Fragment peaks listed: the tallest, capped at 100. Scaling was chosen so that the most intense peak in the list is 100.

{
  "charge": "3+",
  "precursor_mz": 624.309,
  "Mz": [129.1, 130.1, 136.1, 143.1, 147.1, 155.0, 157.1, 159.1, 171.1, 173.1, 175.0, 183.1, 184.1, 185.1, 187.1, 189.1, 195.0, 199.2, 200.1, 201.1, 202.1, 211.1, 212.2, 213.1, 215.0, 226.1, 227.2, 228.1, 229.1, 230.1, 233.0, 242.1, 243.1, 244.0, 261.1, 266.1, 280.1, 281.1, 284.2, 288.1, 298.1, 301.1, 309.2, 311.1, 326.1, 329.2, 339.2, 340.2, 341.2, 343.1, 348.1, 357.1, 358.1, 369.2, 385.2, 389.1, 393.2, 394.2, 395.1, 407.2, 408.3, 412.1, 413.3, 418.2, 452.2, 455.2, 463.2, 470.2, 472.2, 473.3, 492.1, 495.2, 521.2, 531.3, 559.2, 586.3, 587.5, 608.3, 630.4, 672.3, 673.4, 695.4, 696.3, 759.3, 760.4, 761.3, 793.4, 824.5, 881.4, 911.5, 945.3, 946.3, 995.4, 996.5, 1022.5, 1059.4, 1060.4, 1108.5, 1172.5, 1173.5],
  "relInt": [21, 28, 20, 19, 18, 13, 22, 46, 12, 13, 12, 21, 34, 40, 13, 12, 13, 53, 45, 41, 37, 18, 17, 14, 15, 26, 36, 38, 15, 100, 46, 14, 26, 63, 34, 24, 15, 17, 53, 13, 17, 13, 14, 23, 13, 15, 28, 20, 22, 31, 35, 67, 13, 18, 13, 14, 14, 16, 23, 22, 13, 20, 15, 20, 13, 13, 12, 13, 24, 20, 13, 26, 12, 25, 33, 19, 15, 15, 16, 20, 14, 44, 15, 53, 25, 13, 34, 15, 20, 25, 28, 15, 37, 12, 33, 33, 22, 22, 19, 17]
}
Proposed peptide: NDIENILNWSIM(+15.99)QHK
Posterior probability: 99%
PTMs: oxidation on M12 | Calculated monoisotopic mass: 1869.9043 Da | Taxon: Rattus norvegicus | Observed mass: 1869.905 Da
Peak annotations: 129.1 is y1-H2O; 147.1 is y1; 159.1 is imm(W); 230.1 is b2; 266.1 is y2-H2O; 280.1 is y4 2+; 284.2 is y2; 343.1 is b3; 394.2 is y3-H2O; 412.1 is y3; 472.2 is b4; 559.2 is y4; 586.3 is b5 or y14 3+; 672.3 is y5; 759.3 is y6; 760.4 is y6 M+1; 945.3 is y7; 946.3 is y7 M+1; 1059.4 is y8; 1060.4 is y8 M+1; 1172.5 is y9; 1173.5 is y9 M+1

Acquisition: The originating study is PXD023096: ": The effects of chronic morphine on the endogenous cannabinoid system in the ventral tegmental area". The origin of the sample is Rattus norvegicus. Recorded for this sample: strain: Sprague Dawley; material: ventral tegmental area tissue; extract: RIPA lysate, SDS-PAGE in-gel trypsin digest. Recorded on Orbitrap Fusion Lumos. Low-resolution MS/MS; allow 0.5 m/z on fragment masses.